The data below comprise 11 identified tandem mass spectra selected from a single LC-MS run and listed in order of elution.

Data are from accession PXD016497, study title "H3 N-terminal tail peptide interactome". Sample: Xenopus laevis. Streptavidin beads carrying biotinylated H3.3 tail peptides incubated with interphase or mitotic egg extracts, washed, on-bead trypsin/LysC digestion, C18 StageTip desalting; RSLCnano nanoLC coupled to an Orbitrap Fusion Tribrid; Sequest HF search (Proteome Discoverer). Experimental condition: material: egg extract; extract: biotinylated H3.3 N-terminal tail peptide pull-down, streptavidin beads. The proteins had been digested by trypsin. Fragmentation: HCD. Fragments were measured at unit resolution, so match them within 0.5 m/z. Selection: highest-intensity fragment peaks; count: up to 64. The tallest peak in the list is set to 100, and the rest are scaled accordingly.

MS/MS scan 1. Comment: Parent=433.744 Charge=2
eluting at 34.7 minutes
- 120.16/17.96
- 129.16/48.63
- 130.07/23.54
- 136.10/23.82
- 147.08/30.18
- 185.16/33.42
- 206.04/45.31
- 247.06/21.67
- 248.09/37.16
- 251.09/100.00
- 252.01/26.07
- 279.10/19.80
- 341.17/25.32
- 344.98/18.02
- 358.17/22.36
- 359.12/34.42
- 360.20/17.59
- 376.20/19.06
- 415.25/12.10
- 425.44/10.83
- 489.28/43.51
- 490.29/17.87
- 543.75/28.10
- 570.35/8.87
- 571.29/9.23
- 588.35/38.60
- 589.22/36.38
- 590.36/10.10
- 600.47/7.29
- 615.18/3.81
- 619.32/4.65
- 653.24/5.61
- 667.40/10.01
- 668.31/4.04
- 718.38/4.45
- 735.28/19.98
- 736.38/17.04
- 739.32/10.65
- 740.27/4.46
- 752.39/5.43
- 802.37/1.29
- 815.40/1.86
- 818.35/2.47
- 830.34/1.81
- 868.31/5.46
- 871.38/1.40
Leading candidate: MFVLQTK
Certainty: 99%
Could also be: nothing close
Marked peaks: 120.16 imm. F, 129.16 y1-H2O, 147.08 y1, 248.09 y2, 251.09 a2, 279.10 b2, 358.17 y3-H2O, 359.12 y3-NH3 or y6-H2O²⁺, 376.20 y3, 489.28 y4, 490.29 y4 M+1, 570.35 y5-H2O, 571.29 y5-NH3, 588.35 y5, 619.32 b5, 718.38 y6-NH3, 735.28 y6

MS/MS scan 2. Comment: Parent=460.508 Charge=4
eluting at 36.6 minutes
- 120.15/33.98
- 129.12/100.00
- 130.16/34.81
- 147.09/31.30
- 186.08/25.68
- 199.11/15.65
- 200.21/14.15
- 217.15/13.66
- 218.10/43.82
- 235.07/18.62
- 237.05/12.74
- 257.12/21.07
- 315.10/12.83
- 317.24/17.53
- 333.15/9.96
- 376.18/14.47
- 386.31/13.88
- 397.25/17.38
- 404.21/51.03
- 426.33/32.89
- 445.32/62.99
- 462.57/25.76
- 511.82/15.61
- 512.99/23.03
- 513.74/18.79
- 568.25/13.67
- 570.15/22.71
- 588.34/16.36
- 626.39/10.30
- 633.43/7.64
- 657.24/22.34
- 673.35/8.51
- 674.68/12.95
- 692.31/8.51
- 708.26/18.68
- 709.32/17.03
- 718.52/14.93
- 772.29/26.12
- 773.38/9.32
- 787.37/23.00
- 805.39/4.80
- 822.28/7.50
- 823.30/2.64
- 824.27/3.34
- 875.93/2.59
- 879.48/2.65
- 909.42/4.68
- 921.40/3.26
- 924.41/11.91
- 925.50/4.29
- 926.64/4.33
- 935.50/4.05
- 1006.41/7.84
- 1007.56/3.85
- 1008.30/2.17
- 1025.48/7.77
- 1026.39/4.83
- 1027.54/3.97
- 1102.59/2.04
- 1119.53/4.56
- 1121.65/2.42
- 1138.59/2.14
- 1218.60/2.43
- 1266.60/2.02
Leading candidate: AGKFPSLLTHNENLVAK
Certainty: 99%
Could also be: nothing close
Marked peaks: 120.15 imm. F, 147.09 y1, 218.10 y2, 257.12 b3, 317.24 y3, 376.18 a4, 404.21 b4, 462.57 y8²⁺, 513.74 y9²⁺, 570.15 y10²⁺ or b6-H2O, 588.34 b6, 626.39 y11²⁺, 673.35 y6, 718.52 y13²⁺, 787.37 y7, 924.41 y8, 925.50 y8 M+1, 1025.48 y9, 1026.39 y9 M+1, 1121.65 y10-NH3, 1138.59 y10

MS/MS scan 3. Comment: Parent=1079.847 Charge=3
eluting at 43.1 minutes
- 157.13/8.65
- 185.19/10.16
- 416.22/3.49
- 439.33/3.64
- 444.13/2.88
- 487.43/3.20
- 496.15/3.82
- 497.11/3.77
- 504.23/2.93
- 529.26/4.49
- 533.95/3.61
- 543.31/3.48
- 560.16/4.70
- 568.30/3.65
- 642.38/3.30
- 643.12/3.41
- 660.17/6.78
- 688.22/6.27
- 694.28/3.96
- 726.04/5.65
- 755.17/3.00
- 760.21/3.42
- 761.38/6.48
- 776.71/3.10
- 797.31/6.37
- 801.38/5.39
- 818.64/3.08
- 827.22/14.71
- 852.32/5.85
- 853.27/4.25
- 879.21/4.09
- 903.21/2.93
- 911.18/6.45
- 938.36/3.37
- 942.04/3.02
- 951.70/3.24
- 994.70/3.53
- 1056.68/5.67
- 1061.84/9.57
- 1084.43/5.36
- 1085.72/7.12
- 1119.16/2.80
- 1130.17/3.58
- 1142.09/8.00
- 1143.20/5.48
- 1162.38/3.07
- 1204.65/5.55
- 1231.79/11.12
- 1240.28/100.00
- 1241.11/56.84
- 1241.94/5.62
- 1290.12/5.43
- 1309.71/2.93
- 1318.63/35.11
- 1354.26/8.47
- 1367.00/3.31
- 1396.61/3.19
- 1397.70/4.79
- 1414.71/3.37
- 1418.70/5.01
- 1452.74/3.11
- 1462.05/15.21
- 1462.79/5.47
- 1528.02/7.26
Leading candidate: AIMSEAGVPVIEGYHGDDQSDQHLKEQAGR
Certainty: 90%
Could also be: nothing close
Marked peaks: 157.13 a2 or y1-H2O, 185.19 b2, 560.16 y5, 660.17 b7, 688.22 y6, 801.38 y7, 827.22 y22³⁺, 938.36 y8, 1142.09 y20²⁺, 1231.79 y22-NH3²⁺, 1240.28 y22²⁺, 1396.61 y12, 1462.05 y27²⁺

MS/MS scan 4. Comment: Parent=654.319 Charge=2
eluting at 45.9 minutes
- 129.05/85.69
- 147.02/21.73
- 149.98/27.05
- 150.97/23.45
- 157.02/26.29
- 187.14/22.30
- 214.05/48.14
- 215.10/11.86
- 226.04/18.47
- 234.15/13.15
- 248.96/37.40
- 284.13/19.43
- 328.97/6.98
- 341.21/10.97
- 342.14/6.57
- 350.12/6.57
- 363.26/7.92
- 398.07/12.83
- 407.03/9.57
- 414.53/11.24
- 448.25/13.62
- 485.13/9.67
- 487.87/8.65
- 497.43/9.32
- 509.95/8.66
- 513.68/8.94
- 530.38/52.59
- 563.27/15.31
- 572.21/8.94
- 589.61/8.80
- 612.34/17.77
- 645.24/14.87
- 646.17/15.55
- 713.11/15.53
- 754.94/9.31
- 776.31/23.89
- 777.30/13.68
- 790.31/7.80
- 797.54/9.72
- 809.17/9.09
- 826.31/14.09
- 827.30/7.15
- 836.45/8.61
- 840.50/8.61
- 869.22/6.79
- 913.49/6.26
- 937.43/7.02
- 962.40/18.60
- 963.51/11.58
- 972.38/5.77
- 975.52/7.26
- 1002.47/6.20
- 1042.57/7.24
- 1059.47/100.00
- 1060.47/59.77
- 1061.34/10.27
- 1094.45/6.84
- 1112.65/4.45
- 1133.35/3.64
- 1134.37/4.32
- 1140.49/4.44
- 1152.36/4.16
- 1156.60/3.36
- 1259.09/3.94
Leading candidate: TM(ox)PWNVDTLSK
Certainty: 99%
Could also be: nothing close
Marked peaks: 129.05 y1-H2O, 147.02 y1, 234.15 y2, 248.96 b2, 448.25 y4, 530.38 y9²⁺, 563.27 y5, 646.17 b5, 776.31 y7, 777.30 y7 M+1, 962.40 y8, 963.51 y8 M+1, 1042.57 y9-NH3, 1059.47 y9, 1060.47 y9 M+1, 1133.35 a10

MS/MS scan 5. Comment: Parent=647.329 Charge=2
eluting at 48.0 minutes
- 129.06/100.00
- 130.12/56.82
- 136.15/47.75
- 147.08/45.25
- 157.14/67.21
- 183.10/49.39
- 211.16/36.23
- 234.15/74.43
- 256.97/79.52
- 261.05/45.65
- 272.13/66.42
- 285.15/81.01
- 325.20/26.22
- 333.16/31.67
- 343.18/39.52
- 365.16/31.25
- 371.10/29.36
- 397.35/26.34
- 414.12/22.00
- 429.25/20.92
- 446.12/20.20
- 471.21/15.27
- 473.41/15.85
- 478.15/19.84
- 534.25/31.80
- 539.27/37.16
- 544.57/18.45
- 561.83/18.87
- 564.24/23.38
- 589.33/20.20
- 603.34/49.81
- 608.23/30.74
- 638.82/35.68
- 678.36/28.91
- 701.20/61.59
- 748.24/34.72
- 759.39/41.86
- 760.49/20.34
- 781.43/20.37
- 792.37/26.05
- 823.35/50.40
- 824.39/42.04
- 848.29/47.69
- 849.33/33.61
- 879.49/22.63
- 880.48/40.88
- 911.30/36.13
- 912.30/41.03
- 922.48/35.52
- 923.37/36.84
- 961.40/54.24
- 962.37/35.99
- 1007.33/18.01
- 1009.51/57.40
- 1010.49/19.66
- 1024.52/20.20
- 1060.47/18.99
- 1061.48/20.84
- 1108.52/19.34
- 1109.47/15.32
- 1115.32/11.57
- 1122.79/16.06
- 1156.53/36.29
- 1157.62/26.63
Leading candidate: HFEATDFLVSK
Certainty: 99%
Could also be: nothing close
Marked peaks: 129.06 y1-H2O, 147.08 y1, 234.15 y2, 256.97 a2, 285.15 b2, 333.16 y3, 414.12 b3, 429.25 y4-NH3, 446.12 y4, 701.20 b6, 792.37 y7-NH3, 848.29 b7, 849.33 b7 M+1, 880.48 y8, 961.40 b8, 962.37 b8 M+1, 1009.51 y9, 1010.49 y9 M+1, 1060.47 b9, 1156.53 y10, 1157.62 y10 M+1

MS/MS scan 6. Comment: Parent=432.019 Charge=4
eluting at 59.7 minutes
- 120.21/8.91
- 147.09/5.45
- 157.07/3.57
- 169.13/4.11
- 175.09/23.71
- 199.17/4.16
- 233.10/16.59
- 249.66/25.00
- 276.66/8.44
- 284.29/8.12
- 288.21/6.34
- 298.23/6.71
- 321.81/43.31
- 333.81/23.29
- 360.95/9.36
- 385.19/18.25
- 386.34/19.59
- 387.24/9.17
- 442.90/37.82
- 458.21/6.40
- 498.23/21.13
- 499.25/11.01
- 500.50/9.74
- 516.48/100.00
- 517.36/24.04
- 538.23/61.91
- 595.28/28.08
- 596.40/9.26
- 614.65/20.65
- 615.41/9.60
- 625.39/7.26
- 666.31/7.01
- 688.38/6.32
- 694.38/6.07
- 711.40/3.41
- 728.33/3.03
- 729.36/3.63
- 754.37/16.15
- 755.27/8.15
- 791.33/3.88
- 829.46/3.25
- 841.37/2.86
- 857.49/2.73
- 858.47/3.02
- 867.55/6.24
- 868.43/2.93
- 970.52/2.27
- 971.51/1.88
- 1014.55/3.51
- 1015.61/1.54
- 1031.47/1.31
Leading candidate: ILRDPVFLEVRVLR
Certainty: 99%
Could also be: nothing close
Marked peaks: 120.21 imm. F, 157.07 y1-H2O, 175.09 y1, 199.17 a2, 249.66 b4²⁺, 288.21 y2, 298.23 b5²⁺, 321.81 y5²⁺, 386.34 y6²⁺, 442.90 y7²⁺, 498.23 b4, 516.48 y8²⁺, 538.23 y13³⁺, 595.28 b5, 596.40 b5 M+1, 614.65 y10²⁺, 625.39 y5-NH3, 694.38 b6, 754.37 y6-NH3, 755.27 y6-NH3 M+1, 841.37 b7, 867.55 y7-NH3, 868.43 y7-NH3 M+1, 1014.55 y8-NH3, 1015.61 y8-NH3 M+1, 1031.47 y8

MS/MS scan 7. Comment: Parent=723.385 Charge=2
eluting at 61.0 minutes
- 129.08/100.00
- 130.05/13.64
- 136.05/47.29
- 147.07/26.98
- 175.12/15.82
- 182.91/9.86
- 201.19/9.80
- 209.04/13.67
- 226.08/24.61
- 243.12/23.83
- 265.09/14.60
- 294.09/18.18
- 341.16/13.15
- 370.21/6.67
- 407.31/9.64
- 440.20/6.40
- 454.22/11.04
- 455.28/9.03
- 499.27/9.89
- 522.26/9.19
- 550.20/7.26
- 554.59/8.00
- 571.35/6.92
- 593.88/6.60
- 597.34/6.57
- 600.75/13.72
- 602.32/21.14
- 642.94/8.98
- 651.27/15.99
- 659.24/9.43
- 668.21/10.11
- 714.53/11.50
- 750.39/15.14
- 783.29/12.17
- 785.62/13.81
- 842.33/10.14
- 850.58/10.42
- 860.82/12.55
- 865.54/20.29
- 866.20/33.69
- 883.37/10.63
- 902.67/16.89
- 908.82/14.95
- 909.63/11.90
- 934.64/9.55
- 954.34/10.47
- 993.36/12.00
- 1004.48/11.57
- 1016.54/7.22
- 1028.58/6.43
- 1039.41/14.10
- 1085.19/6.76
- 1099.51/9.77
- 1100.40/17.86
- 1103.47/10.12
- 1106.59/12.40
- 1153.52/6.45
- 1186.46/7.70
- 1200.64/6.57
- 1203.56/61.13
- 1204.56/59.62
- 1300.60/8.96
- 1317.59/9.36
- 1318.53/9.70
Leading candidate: KNPNELVEDLFK
Certainty: 99%
Could also be: nothing close
Marked peaks: 129.08 y1-H2O, 147.07 y1, 226.08 b2-NH3, 243.12 b2, 294.09 y2, 407.31 y3, 454.22 b4, 522.26 y4, 602.32 y10²⁺, 651.27 y5, 659.24 y11²⁺, 714.53 parent-H2O²⁺, 750.39 y6, 1039.41 b9, 1106.59 y9, 1186.46 y10-NH3, 1203.56 y10, 1300.60 y11-NH3, 1317.59 y11, 1318.53 y11 M+1

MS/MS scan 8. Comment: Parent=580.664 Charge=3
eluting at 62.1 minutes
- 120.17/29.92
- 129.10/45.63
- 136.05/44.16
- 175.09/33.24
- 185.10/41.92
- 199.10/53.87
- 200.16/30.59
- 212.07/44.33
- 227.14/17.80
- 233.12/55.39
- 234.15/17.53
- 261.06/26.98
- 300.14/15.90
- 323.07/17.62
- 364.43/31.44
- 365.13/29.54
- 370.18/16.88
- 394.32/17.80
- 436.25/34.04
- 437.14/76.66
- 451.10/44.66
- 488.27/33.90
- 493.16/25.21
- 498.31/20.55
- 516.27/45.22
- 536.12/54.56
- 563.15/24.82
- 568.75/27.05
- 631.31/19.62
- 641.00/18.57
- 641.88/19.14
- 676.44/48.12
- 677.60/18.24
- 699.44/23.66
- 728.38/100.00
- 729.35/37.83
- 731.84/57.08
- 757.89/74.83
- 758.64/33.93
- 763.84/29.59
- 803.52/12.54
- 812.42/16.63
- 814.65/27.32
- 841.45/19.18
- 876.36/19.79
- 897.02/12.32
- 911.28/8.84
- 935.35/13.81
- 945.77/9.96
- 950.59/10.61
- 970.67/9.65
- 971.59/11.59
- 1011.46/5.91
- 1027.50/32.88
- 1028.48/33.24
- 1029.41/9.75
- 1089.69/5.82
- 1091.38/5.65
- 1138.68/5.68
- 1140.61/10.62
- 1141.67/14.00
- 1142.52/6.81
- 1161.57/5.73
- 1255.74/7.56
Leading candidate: FIQPNIGELPSALKGR
Certainty: 99%
Could also be: nothing close
Marked peaks: 120.17 imm. F, 175.09 y1, 233.12 a2, 261.06 b2, 631.31 y6, 676.44 y13²⁺, 728.38 y7, 729.35 y7 M+1, 841.45 y8, 970.67 y9, 1027.50 y10, 1091.38 b10-H2O, 1140.61 y11

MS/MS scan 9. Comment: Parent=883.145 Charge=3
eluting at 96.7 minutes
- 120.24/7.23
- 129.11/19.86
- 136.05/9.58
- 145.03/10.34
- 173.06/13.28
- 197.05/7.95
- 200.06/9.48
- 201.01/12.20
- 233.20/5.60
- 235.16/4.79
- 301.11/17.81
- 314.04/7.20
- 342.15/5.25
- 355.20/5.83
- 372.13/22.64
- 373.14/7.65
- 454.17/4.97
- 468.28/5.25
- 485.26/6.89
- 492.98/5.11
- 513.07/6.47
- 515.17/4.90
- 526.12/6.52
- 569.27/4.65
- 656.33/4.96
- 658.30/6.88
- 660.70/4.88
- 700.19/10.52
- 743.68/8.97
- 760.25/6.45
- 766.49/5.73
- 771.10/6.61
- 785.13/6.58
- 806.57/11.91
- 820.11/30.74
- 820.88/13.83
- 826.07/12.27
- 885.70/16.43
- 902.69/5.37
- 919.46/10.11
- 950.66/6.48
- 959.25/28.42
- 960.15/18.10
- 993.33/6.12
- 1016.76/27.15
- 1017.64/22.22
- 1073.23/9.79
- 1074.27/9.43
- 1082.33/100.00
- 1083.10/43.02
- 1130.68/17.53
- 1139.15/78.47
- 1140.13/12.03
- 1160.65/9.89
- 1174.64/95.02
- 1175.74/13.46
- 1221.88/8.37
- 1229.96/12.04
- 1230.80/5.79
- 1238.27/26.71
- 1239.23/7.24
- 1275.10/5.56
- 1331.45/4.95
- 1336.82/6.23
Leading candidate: TAQAIMDFNKERLPLLIFANWR
Certainty: 99%
Could also be: nothing close
Marked peaks: 120.24 imm. F, 145.03 a2, 173.06 b2, 301.11 b3, 355.20 b4-NH3, 372.13 b4, 373.14 b4 M+1, 468.28 b5-NH3, 485.26 b5, 700.19 y11²⁺, 806.57 y6, 826.07 y20³⁺, 885.70 y14²⁺, 919.46 y7, 959.25 y15²⁺, 1016.76 y16²⁺, 1073.23 y17-H2O²⁺, 1082.33 y17²⁺, 1238.27 y20²⁺

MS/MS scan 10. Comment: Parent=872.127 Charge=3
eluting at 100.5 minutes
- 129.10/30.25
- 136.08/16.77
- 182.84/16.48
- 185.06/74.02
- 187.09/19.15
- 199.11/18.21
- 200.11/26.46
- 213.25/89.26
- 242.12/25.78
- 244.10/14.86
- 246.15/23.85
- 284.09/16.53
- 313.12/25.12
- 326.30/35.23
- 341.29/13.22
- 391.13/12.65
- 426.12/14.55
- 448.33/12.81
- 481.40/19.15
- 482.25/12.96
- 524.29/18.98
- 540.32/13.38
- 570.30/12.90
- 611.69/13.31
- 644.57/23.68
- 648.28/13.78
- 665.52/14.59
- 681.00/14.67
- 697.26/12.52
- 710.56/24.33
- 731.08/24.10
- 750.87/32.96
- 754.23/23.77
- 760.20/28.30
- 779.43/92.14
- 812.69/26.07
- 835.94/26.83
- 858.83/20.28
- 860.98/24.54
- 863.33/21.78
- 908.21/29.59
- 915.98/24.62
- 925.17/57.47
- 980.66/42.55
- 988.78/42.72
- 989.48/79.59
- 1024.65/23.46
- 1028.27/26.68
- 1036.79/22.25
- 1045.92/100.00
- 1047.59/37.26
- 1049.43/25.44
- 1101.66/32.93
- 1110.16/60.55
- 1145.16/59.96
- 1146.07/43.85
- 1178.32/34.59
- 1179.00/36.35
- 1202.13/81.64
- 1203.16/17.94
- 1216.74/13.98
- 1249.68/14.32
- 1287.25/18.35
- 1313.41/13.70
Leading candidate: VLLAQLQEQGDGLLKEMEQNMVK
Certainty: 90%
Could also be: nothing close
Marked peaks: 129.10 y1-H2O, 185.06 a2, 213.25 b2, 246.15 y2, 326.30 b3, 710.56 y12²⁺, 731.08 b14-H2O²⁺, 915.98 y16-H2O²⁺, 925.17 y16²⁺, 988.78 y17²⁺, 1045.92 y18²⁺, 1145.16 y20²⁺, 1249.68 y10

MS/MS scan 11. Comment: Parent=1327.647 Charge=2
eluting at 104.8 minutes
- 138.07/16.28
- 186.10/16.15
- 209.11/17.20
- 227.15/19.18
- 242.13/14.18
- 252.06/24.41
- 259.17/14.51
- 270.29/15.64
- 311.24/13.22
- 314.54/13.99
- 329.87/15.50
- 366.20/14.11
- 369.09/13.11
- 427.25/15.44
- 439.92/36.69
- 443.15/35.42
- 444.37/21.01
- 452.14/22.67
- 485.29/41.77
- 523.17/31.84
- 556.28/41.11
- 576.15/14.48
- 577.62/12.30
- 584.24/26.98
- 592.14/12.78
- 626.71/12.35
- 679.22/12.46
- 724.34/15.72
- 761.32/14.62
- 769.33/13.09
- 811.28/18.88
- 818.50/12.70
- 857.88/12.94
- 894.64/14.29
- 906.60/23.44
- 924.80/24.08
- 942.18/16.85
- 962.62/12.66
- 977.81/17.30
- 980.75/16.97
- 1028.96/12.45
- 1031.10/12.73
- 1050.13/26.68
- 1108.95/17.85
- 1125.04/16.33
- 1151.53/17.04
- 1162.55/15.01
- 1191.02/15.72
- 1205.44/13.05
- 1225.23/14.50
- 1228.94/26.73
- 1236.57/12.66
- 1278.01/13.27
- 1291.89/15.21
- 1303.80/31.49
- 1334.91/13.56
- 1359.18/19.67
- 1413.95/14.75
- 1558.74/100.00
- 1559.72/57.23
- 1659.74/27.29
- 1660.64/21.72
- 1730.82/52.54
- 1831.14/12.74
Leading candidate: IIEEAPATVATPSVFEYMEQCAVR
Certainty: 90%
Could also be: nothing close
Marked peaks: 209.11 b2-H2O, 227.15 b2, 485.29 b4, 556.28 b5, 724.34 b7, 906.60 b9-H2O or y16-H2O²⁺, 1050.13 y19²⁺, 1558.74 y13, 1559.72 y13 M+1, 1659.74 y14, 1660.64 y14 M+1, 1730.82 y15